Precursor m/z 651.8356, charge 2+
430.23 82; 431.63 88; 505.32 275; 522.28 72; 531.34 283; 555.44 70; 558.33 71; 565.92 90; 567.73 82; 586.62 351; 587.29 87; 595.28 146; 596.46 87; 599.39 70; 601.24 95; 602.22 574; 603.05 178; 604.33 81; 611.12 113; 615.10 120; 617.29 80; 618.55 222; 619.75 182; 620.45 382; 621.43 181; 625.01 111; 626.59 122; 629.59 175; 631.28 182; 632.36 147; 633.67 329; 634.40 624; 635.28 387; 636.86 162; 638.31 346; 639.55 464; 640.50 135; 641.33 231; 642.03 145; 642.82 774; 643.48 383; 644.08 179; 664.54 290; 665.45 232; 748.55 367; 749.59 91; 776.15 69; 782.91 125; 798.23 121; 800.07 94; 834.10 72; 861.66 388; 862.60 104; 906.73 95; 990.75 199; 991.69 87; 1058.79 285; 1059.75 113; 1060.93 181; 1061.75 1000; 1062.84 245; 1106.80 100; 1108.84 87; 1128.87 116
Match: LQAELQDSKDR, probability 99%
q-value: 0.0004
Protein: Uncharacterized protein (SELMODRAFT_425597, D8STM0)
Protein positions: 537-547
Precursor neutral mass: 1301.657 Da
Assignments:
430.23 82 (unknown); 431.63 88 (y_7++); 505.32 275 (y_4+); 522.28 72 (unknown); 531.34 283 (unknown); 555.44 70 (b_5+); 558.33 71 (unknown); 565.92 90 (unknown); 567.73 82 (unknown); 586.62 351 (unknown); 587.29 87 (unknown); 595.28 146 (unknown); 596.46 87 (unknown); 599.39 70 (unknown); 601.24 95 (unknown); 602.22 574 (unknown); 603.05 178 (unknown); 604.33 81 (unknown); 611.12 113 (unknown); 615.10 120 (unknown); 617.29 80 (unknown); 618.55 222 (unknown); 619.75 182 (unknown); 620.45 382 (y_5+); 621.43 181 (y_5+ M+1); 625.01 111 (unknown); 626.59 122 (unknown); 629.59 175 (unknown); 631.28 182 (unknown); 632.36 147 (unknown); 633.67 329 (unknown); 634.40 624 (unknown); 635.28 387 (unknown); 636.86 162 (unknown); 638.31 346 (unknown); 639.55 464 (unknown); 640.50 135 (unknown); 641.33 231 (unknown); 642.03 145 (unknown); 642.82 774 (parent-H2O++); 643.48 383 (unknown); 644.08 179 (unknown); 664.54 290 (unknown); 665.45 232 (unknown); 748.55 367 (y_6+); 749.59 91 (y_6+ M+1); 776.15 69 (unknown); 782.91 125 (unknown); 798.23 121 (unknown); 800.07 94 (unknown); 834.10 72 (unknown); 861.66 388 (y_7+); 862.60 104 (y_7+ M+1); 906.73 95 (unknown); 990.75 199 (y_8+); 991.69 87 (y_8+ M+1); 1058.79 285 (unknown); 1059.75 113 (unknown); 1060.93 181 (unknown); 1061.75 1000 (y_9+); 1062.84 245 (y_9+ M+1); 1106.80 100 (unknown); 1108.84 87 (unknown); 1128.87 116 (b_10+)

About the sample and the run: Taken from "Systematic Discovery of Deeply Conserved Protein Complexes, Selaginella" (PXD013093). The sample was obtained from Selaginella moellendorffii. Sample details: run type: fraction series; material: green tissue; extract: native protein extract, size exclusion chromatography; fraction: SEC fraction 05. Enzyme: trypsin. Note that the instrument was Orbitrap Fusion Lumos. Fragment masses are of low resolution, good to about 0.5 m/z.